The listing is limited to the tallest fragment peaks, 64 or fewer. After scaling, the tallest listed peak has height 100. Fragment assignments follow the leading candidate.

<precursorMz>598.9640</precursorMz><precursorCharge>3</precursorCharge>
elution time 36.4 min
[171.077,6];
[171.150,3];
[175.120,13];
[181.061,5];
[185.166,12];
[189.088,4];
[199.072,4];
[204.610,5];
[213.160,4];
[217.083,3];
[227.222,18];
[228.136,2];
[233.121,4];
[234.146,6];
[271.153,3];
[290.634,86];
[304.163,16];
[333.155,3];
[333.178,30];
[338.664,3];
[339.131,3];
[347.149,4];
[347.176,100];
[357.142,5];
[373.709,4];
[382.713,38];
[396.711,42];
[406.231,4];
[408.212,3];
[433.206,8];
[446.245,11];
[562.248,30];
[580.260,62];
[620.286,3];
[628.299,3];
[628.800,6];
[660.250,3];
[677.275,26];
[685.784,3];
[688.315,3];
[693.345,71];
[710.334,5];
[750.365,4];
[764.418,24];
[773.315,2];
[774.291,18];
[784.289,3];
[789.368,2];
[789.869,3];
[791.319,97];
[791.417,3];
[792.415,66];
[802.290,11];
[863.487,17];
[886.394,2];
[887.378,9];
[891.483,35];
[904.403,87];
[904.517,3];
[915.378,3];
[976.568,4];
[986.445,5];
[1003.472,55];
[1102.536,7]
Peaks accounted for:
175.120,y1+
304.163,y2+
433.206,y3+
562.248,y4+
677.275,y5+
791.319,y6+
904.403,y7+
1003.472,y8+
1102.536,y9+
271.153,b2+
408.212,b3+
204.610,b3++
233.121,b4++
580.260,b5+
290.634,b5++
693.345,b6+
347.176,b6++
792.415,b7+
396.711,b7++
891.483,b8+
446.245,b8++
660.250,y5-NH3+
773.315,y6-H2O+
774.291,y6-NH3+
886.394,y7-H2O+
887.378,y7-NH3+
986.445,y8-NH3+
338.664,b6-NH3++
764.418,a7+
863.487,a8+
185.166,internal LV-CO
213.160,internal LV
228.136,internal IN
Peptide call: RNHGDLVVINDEEER, probability 99%
Mods: none
Elemental formula: C73H119N25O28
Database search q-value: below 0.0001
Source protein: Mannose receptor c type 1 (mrc1b, A0A0H4LGZ0)
Residues: 814-828
Taxon: Danio rerio
Observed mass: 1793.870 Da
Order not fixed by the main ion series: R1-N2

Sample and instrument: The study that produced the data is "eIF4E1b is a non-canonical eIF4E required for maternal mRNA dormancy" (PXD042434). Sample origin: Danio rerio. The protein sample was treated with trypsin for digestion. Fragmentation method: HCD.